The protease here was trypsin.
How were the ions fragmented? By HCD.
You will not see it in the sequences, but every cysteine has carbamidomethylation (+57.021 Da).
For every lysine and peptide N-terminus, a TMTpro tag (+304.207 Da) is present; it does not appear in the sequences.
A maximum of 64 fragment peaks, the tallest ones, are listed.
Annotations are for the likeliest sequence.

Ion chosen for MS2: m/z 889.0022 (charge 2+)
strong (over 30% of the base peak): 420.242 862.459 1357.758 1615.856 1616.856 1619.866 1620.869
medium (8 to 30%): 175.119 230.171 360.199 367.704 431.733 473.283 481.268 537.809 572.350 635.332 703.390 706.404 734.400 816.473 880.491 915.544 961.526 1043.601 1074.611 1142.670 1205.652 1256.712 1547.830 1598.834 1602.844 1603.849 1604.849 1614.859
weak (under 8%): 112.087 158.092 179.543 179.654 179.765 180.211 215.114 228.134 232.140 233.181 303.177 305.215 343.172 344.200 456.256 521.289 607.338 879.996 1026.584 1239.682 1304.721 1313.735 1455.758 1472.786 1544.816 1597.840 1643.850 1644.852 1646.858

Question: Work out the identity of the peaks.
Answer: y1 +R = 175.119; y2 +G = 232.140; y3 +A = 303.177; y4 +G = 360.199; y5 +L = 473.283; y6 +V = 572.350; y7 +M = 703.390; y8 +L = 816.473; y9 +V = 915.544; y10 +Q = 1043.601; y11 +V = 1142.670; y12 +N = 1256.712; y13 +T = 1357.758; b1 +D = 420.242; b2 +T = 521.289; b3 +N = 635.332; b4 +V = 734.400; b5 +Q = 862.459; b6 +V = 961.526; b7 +L = 1074.611; b8 +M = 1205.652; b9 +V = 1304.721; y1-NH3 = 158.092; y2-NH3 = 215.114; y4-NH3 = 343.172; y5-NH3 = 456.256; y10-NH3 = 1026.584; y12-NH3 = 1239.682; a3 = 607.338; a4 = 706.404; p-H2O++ = 879.996; p-NH3++ = 880.491; int. VQ = 228.134; int. VLM = 344.200; Imm-R-NH3 = 112.087; tag ion = 305.215

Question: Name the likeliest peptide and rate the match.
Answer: DTNVQVLMVLGAGR
Match confidence: 0.99

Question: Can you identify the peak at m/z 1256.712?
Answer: m/z 1256.712 is labelled y12, which refers to the last 12 residues (NVQVLMVLGAGR), charge 1+.